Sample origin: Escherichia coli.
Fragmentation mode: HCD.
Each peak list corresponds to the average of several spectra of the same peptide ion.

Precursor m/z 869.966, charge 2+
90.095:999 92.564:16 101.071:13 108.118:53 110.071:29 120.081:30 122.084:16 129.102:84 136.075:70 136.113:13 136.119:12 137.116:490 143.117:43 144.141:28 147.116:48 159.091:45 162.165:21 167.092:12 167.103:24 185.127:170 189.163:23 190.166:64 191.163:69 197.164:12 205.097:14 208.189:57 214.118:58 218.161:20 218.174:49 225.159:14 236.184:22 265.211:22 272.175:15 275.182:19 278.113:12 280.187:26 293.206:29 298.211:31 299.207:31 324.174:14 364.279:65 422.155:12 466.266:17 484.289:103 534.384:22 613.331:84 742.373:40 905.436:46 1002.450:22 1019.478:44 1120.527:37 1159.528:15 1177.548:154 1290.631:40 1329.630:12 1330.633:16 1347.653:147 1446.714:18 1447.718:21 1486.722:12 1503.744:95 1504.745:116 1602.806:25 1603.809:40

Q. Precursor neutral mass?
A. 1737.917 Da, found by subtracting 1.00728 from the m/z and multiplying the difference by 2.

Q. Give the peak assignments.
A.
Imm-Y	136.08
Imm-W	159.09
y1	185.13
a2	208.19
GVG internal	214.12
b2-H2O	218.17
b2	236.18
a3	265.21
b3	293.21
y2	298.21
YEE internal	422.16
y3	484.29
y4	613.33
y5	742.37
y6	905.44
y7-NH3	1002.45
y7	1019.48
y8	1120.53
y9-H2O	1159.53
y9	1177.55
y10	1290.63
y11-NH3	1330.63
y11	1347.65
y12	1446.71
y12 iso1	1447.72
y13-NH3	1486.72
y13	1503.74
y13 iso1	1504.75
y14	1602.81
y14 iso1	1603.81

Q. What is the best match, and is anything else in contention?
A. K(+8)VGVGLGTNYEEWLR(+10) - very strong, 99%

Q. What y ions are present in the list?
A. y1, y2, y3, y4, y5, y6, y7, y8, y9, y10, y11, y12, y13 and y14.

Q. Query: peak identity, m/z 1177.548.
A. The ion at m/z 1177.548 is y9, corresponding to the last 9 residues (GTNYEEWLR), charge 1+.